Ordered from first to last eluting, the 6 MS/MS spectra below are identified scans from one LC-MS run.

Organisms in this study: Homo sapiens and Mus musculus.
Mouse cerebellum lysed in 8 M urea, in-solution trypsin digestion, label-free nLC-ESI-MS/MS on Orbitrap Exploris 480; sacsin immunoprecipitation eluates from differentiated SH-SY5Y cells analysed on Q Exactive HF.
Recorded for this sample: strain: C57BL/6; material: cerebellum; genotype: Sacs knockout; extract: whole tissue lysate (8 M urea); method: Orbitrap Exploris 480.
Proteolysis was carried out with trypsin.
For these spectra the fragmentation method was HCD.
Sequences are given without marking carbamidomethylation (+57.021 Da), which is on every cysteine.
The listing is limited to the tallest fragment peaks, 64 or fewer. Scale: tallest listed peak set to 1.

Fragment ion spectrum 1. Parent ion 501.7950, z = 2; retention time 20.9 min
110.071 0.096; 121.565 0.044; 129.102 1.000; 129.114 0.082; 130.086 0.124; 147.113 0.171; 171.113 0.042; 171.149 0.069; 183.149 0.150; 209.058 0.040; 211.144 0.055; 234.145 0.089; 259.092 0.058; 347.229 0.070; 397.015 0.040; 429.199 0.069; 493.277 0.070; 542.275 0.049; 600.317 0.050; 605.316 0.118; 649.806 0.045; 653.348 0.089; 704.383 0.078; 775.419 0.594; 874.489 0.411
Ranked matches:
1. KVAVEELSK (confidence 0.99)
PTMs: none | Precursor error: -0.3 ppm | Matched intensity: 80% | Protein: Ribosyldihydronicotinamide dehydrogenase [quinone] (Nqo2, Q9JI75) | Protein's organism: Mus musculus | Residues whose order the peaks leave open: none
Peak identities: y1-H2O = 129.102 | y1-NH3 = 130.086 | y1 = 147.113 | int VA = 171.113 | b2-NH3 = 211.144 | y2 = 234.145 | int EE = 259.092 | y3 = 347.229 | int AVEE = 429.199 | prec-NH3(2+) = 493.277 | y5 = 605.316 | y6 = 704.383 | y7 = 775.419 | y8 = 874.489

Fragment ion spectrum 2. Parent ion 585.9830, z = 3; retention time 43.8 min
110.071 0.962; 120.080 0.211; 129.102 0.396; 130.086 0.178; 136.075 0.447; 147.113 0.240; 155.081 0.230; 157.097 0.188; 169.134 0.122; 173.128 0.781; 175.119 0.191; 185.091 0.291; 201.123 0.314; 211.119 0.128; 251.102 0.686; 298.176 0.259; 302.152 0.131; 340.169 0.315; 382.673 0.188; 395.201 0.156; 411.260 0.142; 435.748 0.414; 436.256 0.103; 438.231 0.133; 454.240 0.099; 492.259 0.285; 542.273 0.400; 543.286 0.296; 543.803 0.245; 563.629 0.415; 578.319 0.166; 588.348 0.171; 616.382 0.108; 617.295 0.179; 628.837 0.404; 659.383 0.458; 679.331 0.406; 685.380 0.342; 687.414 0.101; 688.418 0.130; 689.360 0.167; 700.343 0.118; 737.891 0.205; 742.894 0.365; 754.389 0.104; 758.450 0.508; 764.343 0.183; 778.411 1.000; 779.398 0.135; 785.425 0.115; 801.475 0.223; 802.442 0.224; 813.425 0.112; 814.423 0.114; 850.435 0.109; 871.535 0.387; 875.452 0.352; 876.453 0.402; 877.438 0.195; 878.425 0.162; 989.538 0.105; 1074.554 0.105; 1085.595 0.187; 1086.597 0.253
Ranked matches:
1. SLADLTAVDVPTRQNR (confidence 0.90)
PTMs: none | Precursor error: -0.2 ppm | Matched intensity: 25% | Protein: NADH dehydrogenase [ubiquinone] iron-sulfur protein 3, mitochondrial (Ndufs3, Q9DCT2) | Protein's organism: Mus musculus | Residues whose order the peaks leave open: S1-L2, A7-D9, V10-N15
Peak identities: a2 = 173.128 | y1 = 175.119 | b2 = 201.123 | int VPT = 298.176 | y7(2+) = 435.748 | y10(2+) = 578.319 | y11(2+) = 628.837 | y12(2+) = 685.380 | y13(2+) = 742.894 | y6-NH3 = 754.389 | y14(2+) = 778.411

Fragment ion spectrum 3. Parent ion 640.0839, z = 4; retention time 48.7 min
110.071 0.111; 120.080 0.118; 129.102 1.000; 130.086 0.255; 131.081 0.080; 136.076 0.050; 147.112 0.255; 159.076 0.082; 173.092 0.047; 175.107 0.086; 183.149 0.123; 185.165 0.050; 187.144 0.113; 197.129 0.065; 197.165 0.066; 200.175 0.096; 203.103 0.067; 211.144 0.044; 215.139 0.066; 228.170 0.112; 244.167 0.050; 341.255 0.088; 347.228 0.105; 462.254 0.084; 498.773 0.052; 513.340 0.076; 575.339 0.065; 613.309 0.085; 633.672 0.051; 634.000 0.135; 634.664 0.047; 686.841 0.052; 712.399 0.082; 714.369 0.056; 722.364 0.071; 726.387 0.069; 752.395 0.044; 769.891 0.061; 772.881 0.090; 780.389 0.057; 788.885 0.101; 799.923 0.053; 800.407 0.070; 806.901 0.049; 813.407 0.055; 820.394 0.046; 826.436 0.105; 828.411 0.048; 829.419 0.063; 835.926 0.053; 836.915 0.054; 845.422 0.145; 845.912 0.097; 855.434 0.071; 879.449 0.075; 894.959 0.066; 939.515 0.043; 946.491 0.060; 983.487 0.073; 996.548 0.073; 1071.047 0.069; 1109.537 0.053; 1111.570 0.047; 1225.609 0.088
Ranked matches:
1. TTTLTTTQRELSQLQELSNHQK (confidence 0.90)
PTMs: none | Precursor error: -3.1 ppm | Matched intensity: 38% | Residues whose order the peaks leave open: T3-L4, T5-L14, S18-Q21
Peak identities: H immonium = 110.071 | y1-H2O = 129.102 | y1-NH3 = 130.086 | y1 = 147.112 | a2 = 175.107 | b2 = 203.103 | y5 = 613.309 | y18(3+) = 714.369 | b13-H2O(2+) = 722.364 | y6 = 726.387 | y7 = 855.434 | y8 = 983.487 | y18(2+) = 1071.047

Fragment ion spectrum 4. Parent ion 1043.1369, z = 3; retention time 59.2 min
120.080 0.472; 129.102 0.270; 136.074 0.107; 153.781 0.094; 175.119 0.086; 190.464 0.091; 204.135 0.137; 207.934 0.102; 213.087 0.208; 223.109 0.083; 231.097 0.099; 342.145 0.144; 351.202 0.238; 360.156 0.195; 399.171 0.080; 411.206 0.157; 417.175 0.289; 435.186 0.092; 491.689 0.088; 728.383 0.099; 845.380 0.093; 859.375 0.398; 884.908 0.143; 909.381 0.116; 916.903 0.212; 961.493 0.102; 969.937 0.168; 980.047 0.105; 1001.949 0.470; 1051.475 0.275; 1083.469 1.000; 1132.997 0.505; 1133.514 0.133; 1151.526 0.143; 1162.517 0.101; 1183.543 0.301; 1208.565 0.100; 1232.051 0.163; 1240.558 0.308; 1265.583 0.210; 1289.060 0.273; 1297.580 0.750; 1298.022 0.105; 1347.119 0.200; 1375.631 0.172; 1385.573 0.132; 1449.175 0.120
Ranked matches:
1. ETFGVNNTVYGIDAM[+15.9949]NPSSRDDFTEFGK (confidence 0.90)
PTMs: oxidation on M15 | Precursor error: +0.4 ppm | Matched intensity: 77% | Residues whose order the peaks leave open: E1-T2, G11-I12, A14-E25, G27-K28
Peak identities: F immonium = 120.080 | y1-H2O = 129.102 | Y immonium = 136.074 | y2 = 204.135 | b2-H2O = 213.087 | b2 = 231.097 | y3 = 351.202 | b3-H2O = 360.156 | b4-H2O = 417.175 | b4 = 435.186 | b8-H2O = 845.380 | y15(2+) = 859.375 | y16(2+) = 916.903 | y18(2+) = 1001.949 | y19-CH4SO(2+) = 1051.475 | y19(2+) = 1083.469 | y20(2+) = 1132.997 | y21(2+) = 1183.543 | y22-CH4SO(2+) = 1208.565 | y22-NH3(2+) = 1232.051 | y22(2+) = 1240.558 | y23-CH4SO(2+) = 1265.583 | y23-NH3(2+) = 1289.060 | y23(2+) = 1297.580 | y24(2+) = 1347.119 | y25(2+) = 1375.631 | y26(2+) = 1449.175

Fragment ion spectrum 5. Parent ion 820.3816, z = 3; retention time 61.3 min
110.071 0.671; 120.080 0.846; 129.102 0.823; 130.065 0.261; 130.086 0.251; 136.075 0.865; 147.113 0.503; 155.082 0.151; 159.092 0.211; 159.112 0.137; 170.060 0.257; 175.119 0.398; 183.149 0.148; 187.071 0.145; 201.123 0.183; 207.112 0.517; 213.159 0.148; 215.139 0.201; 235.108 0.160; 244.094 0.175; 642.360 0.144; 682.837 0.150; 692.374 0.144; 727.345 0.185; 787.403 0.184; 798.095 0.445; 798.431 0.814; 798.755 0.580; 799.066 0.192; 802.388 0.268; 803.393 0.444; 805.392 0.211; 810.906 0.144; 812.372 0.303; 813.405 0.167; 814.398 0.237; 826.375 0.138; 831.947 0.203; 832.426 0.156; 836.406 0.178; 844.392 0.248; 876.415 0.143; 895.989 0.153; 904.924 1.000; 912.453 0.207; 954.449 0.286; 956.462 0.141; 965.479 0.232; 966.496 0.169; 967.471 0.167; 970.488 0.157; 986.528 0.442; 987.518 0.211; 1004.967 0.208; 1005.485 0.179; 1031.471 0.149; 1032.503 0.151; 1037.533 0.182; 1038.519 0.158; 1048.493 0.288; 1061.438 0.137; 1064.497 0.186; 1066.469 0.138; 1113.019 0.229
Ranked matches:
1. SFESTVGQGSDTYSYIFRVCR (confidence 0.90)
PTMs: only the fixed ones | Precursor error: +0.3 ppm | Matched intensity: 33% | Protein: Cation-dependent mannose-6-phosphate receptor (M6pr, P24668) | Protein's organism: Mus musculus | Residues whose order the peaks leave open: S1-F2, G9-D11, T12-C20
Peak identities: F immonium = 120.080 | Y immonium = 136.075 | y1 = 175.119 | a2 = 207.112 | b2 = 235.108 | y10(2+) = 682.837 | y13-H2O(2+) = 803.393 | y13(2+) = 812.372 | y14(2+) = 876.415 | y15(2+) = 904.924 | y16(2+) = 954.449 | y17(2+) = 1004.967 | y18(2+) = 1048.493 | y19(2+) = 1113.019

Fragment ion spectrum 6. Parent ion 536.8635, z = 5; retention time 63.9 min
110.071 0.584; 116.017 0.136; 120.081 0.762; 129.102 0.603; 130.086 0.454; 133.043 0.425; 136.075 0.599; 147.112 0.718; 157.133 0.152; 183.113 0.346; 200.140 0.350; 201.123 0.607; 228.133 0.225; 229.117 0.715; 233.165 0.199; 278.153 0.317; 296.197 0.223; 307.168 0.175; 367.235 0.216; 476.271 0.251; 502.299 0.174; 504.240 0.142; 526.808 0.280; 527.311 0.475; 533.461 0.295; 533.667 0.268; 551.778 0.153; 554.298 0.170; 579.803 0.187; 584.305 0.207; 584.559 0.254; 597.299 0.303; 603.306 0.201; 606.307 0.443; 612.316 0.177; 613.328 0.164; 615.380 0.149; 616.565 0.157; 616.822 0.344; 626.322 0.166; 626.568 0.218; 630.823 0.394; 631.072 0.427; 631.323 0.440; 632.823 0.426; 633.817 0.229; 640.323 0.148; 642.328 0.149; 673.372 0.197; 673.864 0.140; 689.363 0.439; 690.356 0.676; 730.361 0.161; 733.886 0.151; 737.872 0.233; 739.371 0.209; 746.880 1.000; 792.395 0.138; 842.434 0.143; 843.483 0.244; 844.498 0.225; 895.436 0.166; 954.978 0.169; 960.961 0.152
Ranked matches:
1. CGEIREQYGIQRVEAMFHTLDK (confidence 0.90)
PTMs: only the fixed ones | Precursor error: -3.2 ppm | Matched intensity: 32% | Residues whose order the peaks leave open: C1-Q7, Y8-I10, Q11-A15, T19-D21
Peak identities: H immonium = 110.071 | F immonium = 120.081 | y1-H2O = 129.102 | y1-NH3 = 130.086 | a1 = 133.043 | Y immonium = 136.075 | y1 = 147.112 | y5(2+) = 307.168 | y4 = 476.271 | prec-NH3(5+) = 533.461 | prec-NH3(5+) iso1 = 533.667 | b15(3+) = 597.299 | y15(3+) = 603.306 | y5 = 613.328 | y12(2+) = 737.872 | b15(2+) = 895.436 | b16(2+) = 960.961